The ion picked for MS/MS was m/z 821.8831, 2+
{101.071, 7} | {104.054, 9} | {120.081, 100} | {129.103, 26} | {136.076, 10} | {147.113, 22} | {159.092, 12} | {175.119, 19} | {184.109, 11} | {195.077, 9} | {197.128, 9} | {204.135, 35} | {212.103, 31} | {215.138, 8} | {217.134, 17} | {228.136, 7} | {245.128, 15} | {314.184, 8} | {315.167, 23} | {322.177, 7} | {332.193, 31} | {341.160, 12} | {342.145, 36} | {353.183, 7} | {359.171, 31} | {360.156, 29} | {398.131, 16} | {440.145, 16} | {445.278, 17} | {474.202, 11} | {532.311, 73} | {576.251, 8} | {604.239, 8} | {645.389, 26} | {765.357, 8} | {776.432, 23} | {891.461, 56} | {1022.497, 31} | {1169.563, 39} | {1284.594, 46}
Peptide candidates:
  NPFDFMDMISLQGK - 99%
PTMs: none
Molecular formula: C73H111N17O22S2
Cleavages seen: 12 of 13
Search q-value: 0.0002
Neutral mass: 1641.752 Da
Residues the ladder does not order: N1-P2
Ion assignments:
101.071: immonium Q
104.054: immonium M
120.081: immonium F
129.103: y(1)-H2O
147.113: y(1)
184.109: a(2)
195.077: b(2)-NH3
204.135: y(2)
212.103: b(2)
217.134: int. PF-CO
245.128: int. PF
314.184: y(3)-H2O
315.167: y(3)-NH3
332.193: y(3)
341.160: b(3)-H2O
342.145: b(3)-NH3
359.171: b(3)
360.156: int. PFD
445.278: y(4)
474.202: b(4)
532.311: y(5)
604.239: b(5)-NH3
645.389: y(6)
776.432: y(7)
891.461: y(8)
1022.497: y(9)
1169.563: y(10)
1284.594: y(11)

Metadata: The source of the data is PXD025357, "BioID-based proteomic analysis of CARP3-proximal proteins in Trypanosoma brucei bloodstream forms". Organism(s): Trypanosoma brucei. The sample: material: cells; time: bloodstream form. Proteolysis was carried out with trypsin. These spectra were measured on Q Exactive. Note that fragments of known charge are reported as if singly charged.